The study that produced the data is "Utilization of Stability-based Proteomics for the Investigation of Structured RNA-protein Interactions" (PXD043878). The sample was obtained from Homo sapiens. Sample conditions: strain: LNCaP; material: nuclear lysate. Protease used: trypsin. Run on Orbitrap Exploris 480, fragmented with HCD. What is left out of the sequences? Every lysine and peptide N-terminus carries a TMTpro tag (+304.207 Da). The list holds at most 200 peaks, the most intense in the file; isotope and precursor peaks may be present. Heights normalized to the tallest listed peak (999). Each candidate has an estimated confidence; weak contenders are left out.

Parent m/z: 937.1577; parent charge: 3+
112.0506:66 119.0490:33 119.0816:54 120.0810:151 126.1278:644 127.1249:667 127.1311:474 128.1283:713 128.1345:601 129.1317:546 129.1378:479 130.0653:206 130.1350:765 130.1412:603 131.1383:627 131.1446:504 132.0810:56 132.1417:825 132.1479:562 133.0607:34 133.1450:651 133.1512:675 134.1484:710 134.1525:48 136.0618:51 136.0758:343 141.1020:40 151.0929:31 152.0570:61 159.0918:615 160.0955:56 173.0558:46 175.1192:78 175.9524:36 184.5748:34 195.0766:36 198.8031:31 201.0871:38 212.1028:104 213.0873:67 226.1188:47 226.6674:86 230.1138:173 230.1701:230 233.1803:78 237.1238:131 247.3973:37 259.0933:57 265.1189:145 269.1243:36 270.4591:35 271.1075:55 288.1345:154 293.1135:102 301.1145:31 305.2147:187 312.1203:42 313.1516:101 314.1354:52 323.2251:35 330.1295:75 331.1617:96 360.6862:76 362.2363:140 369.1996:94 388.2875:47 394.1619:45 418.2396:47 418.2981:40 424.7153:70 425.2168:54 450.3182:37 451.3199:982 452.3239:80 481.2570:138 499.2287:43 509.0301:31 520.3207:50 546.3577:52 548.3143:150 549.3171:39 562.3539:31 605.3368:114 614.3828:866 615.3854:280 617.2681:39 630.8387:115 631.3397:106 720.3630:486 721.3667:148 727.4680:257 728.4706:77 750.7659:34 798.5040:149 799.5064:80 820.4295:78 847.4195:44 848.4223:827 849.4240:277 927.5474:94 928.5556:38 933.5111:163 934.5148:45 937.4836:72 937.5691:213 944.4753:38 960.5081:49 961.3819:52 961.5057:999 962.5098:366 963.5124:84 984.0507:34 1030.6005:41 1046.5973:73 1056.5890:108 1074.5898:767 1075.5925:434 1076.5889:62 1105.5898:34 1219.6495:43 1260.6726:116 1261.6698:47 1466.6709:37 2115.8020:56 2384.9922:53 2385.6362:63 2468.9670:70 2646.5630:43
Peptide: GWGDQLIWTQTYEEALYK, probability 0.99
Modifications: only the fixed ones | Explained intensity: 85% | Bond coverage: 15 of 17 | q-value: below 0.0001 | Taxon: Homo sapiens | Order taken from the database: T9-T11
Ion assignments:
b6 961.5057
y1 451.3199
y2 614.3828
b5 848.4223
reporter 132.1417
b7 1074.5898
reporter 130.1350
reporter 128.1283
reporter 134.1484
reporter 133.1512
reporter 127.1249
reporter 133.1450
reporter 126.1278
reporter 131.1383
imm W 159.0918
reporter 130.1412
reporter 128.1345
reporter 132.1479
reporter 129.1317
reporter 131.1446
b4 720.3630
reporter 129.1378
reporter 127.1311
b7 M+1 1075.5925
b6 M+1 962.5098
imm Y 136.0758
y2 M+1 615.3854
b5 M+1 849.4240
y3 727.4680
cleaved tag 305.2147
internal TQ 230.1138
a6 933.5111
internal WT 288.1345
b2 548.3143
y4 798.5040
b4 M+1 721.3667
internal TY 265.1189
b1 362.2363
internal TY-28 237.1238
b8 1260.6726
b3 605.3368
y6 1056.5890
internal TQ-18 212.1028
internal YE 293.1135
internal TQT-18 313.1516
internal TQT 331.1617
y5 927.5474
b6 M+2 963.5124
y4 M+1 799.5064
y1 M+1 452.3239
a5 820.4295
y3 M+1 728.4706
internal EEA 330.1295
a7 1046.5973
b7 M+2 1076.5889
internal EE 259.0933
imm W M+1 160.0955
a2 520.3207
reporter 134.1525
b8 M+1 1261.6698
internal GD 173.0558
a6 M+1 934.5148
internal TYE 394.1619
y7 1219.6495
internal EEA-18 312.1203
b2 M+1 549.3171
b6-17 944.4753
internal EA 201.0871
y5 M+1 928.5556
internal GDQ 301.1145